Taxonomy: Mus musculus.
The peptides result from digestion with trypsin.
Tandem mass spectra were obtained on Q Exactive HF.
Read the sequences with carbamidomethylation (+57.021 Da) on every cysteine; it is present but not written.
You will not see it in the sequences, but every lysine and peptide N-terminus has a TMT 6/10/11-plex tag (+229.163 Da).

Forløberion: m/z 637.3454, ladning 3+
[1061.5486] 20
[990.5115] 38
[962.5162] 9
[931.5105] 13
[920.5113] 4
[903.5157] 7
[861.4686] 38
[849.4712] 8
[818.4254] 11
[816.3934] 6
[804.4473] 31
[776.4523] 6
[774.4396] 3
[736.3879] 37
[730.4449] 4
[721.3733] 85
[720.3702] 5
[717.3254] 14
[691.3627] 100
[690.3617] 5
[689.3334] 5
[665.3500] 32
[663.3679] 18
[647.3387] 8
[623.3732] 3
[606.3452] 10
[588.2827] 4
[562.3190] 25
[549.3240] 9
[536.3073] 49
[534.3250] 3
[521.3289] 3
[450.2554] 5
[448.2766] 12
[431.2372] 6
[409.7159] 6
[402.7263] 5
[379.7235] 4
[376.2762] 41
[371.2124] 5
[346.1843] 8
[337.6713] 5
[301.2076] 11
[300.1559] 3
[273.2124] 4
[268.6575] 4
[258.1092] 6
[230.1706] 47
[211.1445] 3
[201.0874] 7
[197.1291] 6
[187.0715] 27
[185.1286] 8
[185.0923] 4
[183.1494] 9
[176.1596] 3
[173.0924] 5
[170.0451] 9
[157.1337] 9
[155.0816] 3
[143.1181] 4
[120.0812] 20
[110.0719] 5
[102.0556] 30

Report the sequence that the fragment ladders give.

The 3+ precursor at m/z 637.3454 corresponds to a neutral mass of 1909.014 Da.

y series from the C-terminal end, starting value H2O + H+ (19.018):
y1 376.2762: +357.2584 = K(+229.16)
y2 536.3073: +160.0311 = C(+57.02)
y3 665.3500: +129.0427 = E
y4 736.3879: +71.0379 = A
y5 849.4712: +113.0833 = L/I
y6 920.5113: +71.0401 = A
What is left from the last y ion to MH+: 989.51 = a gap, not read here

Starting from a proton (1.007), the b series reads from the N-terminus:
b1 301.2076: +300.2003 = A with the terminal +229.16
b2 448.2766: +147.0690 = F
b3 562.3190: +114.0424 = N
b4 691.3627: +129.0437 = E
b5 804.4473: +113.0846 = L/I
b6 861.4686: +57.0213 = G
b7 990.5115: +129.0429 = E
b8 1061.5486: +71.0371 = A

Matched peptide: AFNELGEALAECK. Calculated mass: 1909.002 Da. The ladders do not distinguish L from I.

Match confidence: firm, 99%
Assignments: imm(E) at 102.0556, imm(F) at 120.0812, internal AL-CO at 157.1337, internal EA-CO at 173.0924, internal AL at 185.1286, internal GE at 187.0715, internal EA at 201.0874, whole tag at 230.1706, internal GEA at 258.1092, y2++ at 268.6575, a1 at 273.2124, internal ELG at 300.1559, b1 at 301.2076, y1 at 376.2762, b2 at 448.2766, a3 at 534.3250, y2 at 536.3073, b3 at 562.3190, y3-H2O at 647.3387, a4 at 663.3679, y3 at 665.3500, b4 at 691.3627, y4 at 736.3879, a5 at 776.4523, b5 at 804.4473, y5 at 849.4712, b6 at 861.4686, y6 at 920.5113, a7 at 962.5162, b7 at 990.5115, b8 at 1061.5486